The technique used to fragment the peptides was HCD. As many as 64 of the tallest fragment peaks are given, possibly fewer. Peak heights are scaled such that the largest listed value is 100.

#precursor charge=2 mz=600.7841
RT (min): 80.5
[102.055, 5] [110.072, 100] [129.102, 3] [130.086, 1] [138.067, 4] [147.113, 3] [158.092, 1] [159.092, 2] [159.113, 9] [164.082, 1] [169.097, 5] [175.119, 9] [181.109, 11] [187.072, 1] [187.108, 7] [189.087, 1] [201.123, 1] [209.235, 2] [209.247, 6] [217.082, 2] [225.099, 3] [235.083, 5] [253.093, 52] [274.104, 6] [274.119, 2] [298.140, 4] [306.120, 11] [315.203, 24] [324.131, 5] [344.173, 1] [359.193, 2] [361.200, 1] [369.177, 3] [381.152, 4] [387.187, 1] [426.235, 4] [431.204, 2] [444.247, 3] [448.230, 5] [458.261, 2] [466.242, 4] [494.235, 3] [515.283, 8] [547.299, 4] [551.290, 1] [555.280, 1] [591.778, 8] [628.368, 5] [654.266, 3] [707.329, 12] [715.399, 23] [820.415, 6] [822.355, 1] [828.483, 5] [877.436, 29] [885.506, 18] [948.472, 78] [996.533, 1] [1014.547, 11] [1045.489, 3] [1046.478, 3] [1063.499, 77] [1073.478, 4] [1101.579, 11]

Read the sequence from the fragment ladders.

Precursor neutral mass is 1199.554 Da (m/z 600.7841, charge state 2+).

Start at 19.018 (water plus a proton) and follow the y series from the C-terminus:
y1 175.119: +156.101 = R
y2 361.200: +186.081 = W
y3 448.230: +87.030 = S
y4 547.299: +99.069 = V
y5 707.329: +160.030 = C(+57.02)
y6 820.415: +113.086 = L/I
y7 877.436: +57.021 = G
y8 948.472: +71.036 = A
y9 1063.499: +115.027 = D
Whole peptide (MH+) minus the last y ion: 137.06 = H

With a proton (1.007) as the starting point, the b ladder from the N-terminus reads:
b2 253.093: +252.086 = possibly D + H (order not shown)
b3 324.131: +71.038 = A
b4 381.152: +57.021 = G
b5 494.235: +113.083 = L/I
b6 654.266: +160.031 = C(+57.02)

The matched sequence, HDAGLC(+57.02)VSWR, has a theoretical mass of 1199.551 Da. Telling L from I takes more than these masses.

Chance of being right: 0.99
Fragment annotation:
175.12: y1
361.20: y2
448.23: y3
547.30: y4
707.33: y5
820.42: y6
877.44: y7
948.47: y8
1063.50: y9
253.09: b2
324.13: b3
381.15: b4
494.24: b5
654.27: b6
158.09: y1-17
344.17: y2-17
431.20: y3-17
1045.49: y9-18
1046.48: y9-17
235.08: b2-18
306.12: b3-18
822.36: b8-18
225.10: a2
466.24: a5
591.78: precursor-18^2
159.11: int(VS-28)
169.10: int(VS-18)
187.07: int(DA)
187.11: int(VS)
274.12: int(SW)
110.07: immonium H
159.09: immonium W